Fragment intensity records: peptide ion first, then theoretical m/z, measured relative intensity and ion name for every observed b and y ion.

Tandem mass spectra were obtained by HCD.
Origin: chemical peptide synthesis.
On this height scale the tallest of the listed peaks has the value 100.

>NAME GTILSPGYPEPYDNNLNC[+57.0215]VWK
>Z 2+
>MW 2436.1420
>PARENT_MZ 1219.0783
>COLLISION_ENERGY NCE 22
     Ion m/z      rel_int        label
======================================
     272.160            6           b3
     333.192            4           y2
     385.245            5           b4
     472.277           15           b5
     569.329            2           b6
     626.351            2           b7
     706.334            2           y5
     789.414           34           b8
     824.875            2       y13 2+
     906.406            1       y14 2+
     983.444          100       y16 2+
    1015.509            8          b10
    1026.960           24       y17 2+
    1047.504            2           y8
    1083.502            6       y18 2+
    1140.044            2       y19 2+
    1162.531            2           y9
    1422.647           13          y11
    1648.742           40          y13
    1811.806            2          y14
    1868.827            2          y15
    1965.880           13          y16

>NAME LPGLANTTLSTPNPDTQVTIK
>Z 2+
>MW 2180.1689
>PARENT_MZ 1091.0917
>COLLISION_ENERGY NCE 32
     Ion m/z      rel_int        label
======================================
     147.113           14           y1
     260.197           13           y2
     268.166           64           b3
     361.245           29           y3
     381.250           16           b4
     452.287           17           b5
     460.313           17           y4
     566.330           12           b6
     588.372           12           y5
     667.377            8           b7
     689.419           26           y6
     768.425           10           b8
     881.509           14           b9
     901.499           46           y8
    1015.542           14           y9
    1034.550           18       y20 2+
    1069.589           12          b11
    1112.595          100          y10
    1213.642           26          y11
    1280.684           13          b13
    1300.674           50          y12
    1413.758           23          y13
    1514.806           25          y14
    1615.854           10          y15
    1729.897           10          y16
    1800.934           10          y17

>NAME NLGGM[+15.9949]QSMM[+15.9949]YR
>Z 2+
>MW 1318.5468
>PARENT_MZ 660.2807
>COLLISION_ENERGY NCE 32
     Ion m/z      rel_int        label
======================================
     175.119           30           y1
     228.134           97           b2
     285.156           15           b3
     338.182           32           y2
     342.177           13           b4
     416.178            2        y6 2+
     485.218           26           y3
     489.213            5           b5
     489.696           14        y7 2+
     518.206            4        y8 2+
     546.717            6        y9 2+
     603.259           18       y10 2+
     616.258           35           y4
     617.271           12           b6
     703.290           73           y5
     704.303           20           b7
     831.349           61           y6
     978.384           11           y7
    1035.406           24           y8
    1092.427          100           y9

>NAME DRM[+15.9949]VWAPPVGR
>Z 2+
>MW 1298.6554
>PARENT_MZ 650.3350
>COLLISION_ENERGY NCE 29
     Ion m/z      rel_int        label
======================================
     175.119           19           y1
     272.135            6           b2
     525.314           25           y5
     592.821          100       y10 2+
     596.352           15           y6
     775.356           13           b6
     782.431           18           y7
     881.499           13           y8

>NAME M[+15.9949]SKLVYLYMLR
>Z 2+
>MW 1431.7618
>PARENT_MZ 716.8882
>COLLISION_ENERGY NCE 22
     Ion m/z      rel_int        label
======================================
     175.119           20           y1
     235.075           26           b2
     288.203            9           y2
     363.170           28           b3
     419.243           11           y3
     476.254           52           b4
     575.322           59           b5
     582.307           31           y4
     599.854           62        y9 2+
     643.370            9       y10 2+
     695.391           47           y5
     738.385           16           b6
     851.470           14           b7
     858.454          100           y6
     957.523           87           y7
    1014.533           10           b8
    1070.607           80           y8
    1198.702            8           y9

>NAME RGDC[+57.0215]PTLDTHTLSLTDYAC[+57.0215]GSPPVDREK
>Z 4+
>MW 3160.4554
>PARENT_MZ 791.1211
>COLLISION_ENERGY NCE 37
     Ion m/z      rel_int        label
======================================
     147.113           34           y1
     329.157           18           b3
     372.206            9        y6 2+
     420.732           46        y7 2+
     432.257           17           y3
     508.727            6        b9 2+
     577.256           22       b10 2+
     627.780           34       b11 2+
     646.352            7           y5
     684.322           27       b12 2+
     687.288            7           b6
     727.838           27       b13 2+
     743.405           51           y6
     840.457          100           y7
     892.418           63       b16 2+
     915.399           49           b8
     927.489            7           y8
     973.949            7       b17 2+
     984.511           37           y9
    1009.468            8       b18 2+
    1016.447           20           b9
    1144.542           19          y10